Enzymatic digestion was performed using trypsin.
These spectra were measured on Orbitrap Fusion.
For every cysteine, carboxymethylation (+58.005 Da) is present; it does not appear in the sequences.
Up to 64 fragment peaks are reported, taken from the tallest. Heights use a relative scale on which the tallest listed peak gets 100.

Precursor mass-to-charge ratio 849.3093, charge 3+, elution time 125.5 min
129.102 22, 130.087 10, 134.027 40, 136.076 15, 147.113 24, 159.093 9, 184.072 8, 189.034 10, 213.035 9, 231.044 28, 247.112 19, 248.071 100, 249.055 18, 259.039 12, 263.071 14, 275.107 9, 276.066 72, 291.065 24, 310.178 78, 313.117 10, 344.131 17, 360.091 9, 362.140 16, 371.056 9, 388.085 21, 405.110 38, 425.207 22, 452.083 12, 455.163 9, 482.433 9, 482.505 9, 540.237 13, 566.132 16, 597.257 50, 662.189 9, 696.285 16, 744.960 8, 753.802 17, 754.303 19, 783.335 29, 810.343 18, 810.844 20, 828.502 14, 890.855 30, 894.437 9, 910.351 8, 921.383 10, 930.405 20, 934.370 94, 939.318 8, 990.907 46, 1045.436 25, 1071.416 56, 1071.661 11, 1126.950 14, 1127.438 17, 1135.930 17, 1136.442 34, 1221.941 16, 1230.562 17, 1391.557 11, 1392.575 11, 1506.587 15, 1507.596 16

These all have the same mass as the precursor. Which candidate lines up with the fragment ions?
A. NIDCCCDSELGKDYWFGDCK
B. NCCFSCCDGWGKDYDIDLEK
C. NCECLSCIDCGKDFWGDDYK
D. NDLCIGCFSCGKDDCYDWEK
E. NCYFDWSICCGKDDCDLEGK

Choice C, NCECLSCIDCGKDFWGDDYK. Matched b and y fragment ions: 1 for A, 3 for B, 22 for C, 1 for D and 3 for E.

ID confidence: high, 99%
Interpreted peaks: 129.102 [y_1-H2O] | 130.087 [y_1-NH3] | 136.076 [immonium Y] | 147.113 [y_1] | 159.093 [immonium W] | 231.044 [int. SC-H2O] | 247.112 [int. CL-CO] | 248.071 [a_2] | 249.055 [int. SC] | 259.039 [b_2-NH3] | 263.071 [int. CE-CO] | 275.107 [int. CL] | 276.066 [b_2] | 291.065 [int. CE] | 310.178 [y_2] | 344.131 [int. CLS-H2O] | 362.140 [int. CLS] | 388.085 [b_3-NH3] | 405.110 [b_3] | 425.207 [y_3] | 452.083 [int. CEC] | 540.237 [y_4] | 566.132 [b_4] | 597.257 [y_5] | 662.189 [b_5-NH3] | 696.285 [y_11^2] | 753.802 [y_12^2] | 754.303 [y_12^2 isotope] | 783.335 [y_6] | 810.343 [y_13^2] | 810.844 [y_13^2 isotope] | 890.855 [y_14^2] | 930.405 [y_7] | 934.370 [y_15^2] | 990.907 [y_16^2] | 1045.436 [y_8] | 1071.416 [y_17^2] | 1126.950 [y_18-H2O^2] | 1127.438 [y_18-NH3^2] | 1135.930 [y_18^2] | 1230.562 [y_10] | 1391.557 [y_11] | 1506.587 [y_12] | 1507.596 [y_12 isotope]